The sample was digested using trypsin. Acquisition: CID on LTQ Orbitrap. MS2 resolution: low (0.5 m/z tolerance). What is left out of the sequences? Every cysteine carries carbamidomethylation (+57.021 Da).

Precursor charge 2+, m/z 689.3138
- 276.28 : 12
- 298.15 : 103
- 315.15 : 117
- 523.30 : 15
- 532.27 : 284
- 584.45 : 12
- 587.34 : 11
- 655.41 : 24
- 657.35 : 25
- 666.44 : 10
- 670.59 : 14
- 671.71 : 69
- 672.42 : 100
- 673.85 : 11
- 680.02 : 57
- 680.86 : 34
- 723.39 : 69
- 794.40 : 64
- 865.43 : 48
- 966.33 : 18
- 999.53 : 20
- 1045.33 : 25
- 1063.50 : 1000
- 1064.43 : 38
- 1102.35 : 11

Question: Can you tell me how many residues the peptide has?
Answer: 12 residues.

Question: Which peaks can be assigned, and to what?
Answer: 276.28 (y2) | 298.15 (b2-NH3) | 315.15 (b2) | 532.27 (y10^2) | 655.41 (b6) | 723.39 (y6) | 794.40 (y7) | 865.43 (y8) | 1063.50 (y10) | 1064.43 (y10+i)

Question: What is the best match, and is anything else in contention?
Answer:
* WQPTAAGM[Oxidation]NETR (99%)